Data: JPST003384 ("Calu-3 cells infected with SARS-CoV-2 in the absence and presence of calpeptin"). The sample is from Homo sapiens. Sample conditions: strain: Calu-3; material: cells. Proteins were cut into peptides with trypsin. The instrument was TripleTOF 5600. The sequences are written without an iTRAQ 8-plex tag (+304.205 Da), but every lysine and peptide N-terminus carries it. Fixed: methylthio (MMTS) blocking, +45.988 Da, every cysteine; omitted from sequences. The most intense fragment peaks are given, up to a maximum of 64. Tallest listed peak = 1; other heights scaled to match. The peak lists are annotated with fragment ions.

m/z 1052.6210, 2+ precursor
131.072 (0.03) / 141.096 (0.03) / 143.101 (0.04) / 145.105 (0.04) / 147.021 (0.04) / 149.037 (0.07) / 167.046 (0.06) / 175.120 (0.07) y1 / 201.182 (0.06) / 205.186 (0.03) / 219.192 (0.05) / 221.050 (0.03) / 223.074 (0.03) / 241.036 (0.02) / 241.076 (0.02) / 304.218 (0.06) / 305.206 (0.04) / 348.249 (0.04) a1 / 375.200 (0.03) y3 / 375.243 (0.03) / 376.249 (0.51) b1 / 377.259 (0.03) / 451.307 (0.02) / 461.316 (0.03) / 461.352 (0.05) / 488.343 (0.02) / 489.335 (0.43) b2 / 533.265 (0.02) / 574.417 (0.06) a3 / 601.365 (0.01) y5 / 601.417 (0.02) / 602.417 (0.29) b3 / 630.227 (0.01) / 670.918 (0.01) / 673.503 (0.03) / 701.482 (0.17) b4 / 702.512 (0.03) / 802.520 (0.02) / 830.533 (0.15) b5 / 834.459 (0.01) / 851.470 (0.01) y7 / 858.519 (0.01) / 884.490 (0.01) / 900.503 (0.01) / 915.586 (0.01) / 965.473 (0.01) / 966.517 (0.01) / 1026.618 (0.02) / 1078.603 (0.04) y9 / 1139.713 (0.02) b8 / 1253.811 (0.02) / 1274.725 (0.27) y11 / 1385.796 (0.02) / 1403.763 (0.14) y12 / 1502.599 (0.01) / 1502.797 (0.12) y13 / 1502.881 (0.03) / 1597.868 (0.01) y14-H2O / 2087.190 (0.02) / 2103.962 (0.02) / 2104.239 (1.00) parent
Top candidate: ALLVEPVINSYLLAER
Confidence in the match: 99%
Modifications: only the fixed ones | Elemental formula: C90[13C]7H162N23[15N]O27 | Monoisotopic mass: 2103.2246 Da | Precursor error: +1.3 ppm | Explained intensity: 74% | Cleavages seen: 11 of 15 | Species: Homo sapiens | Order not shown by the fragments: P6-V7, S10-Y11, A14-E15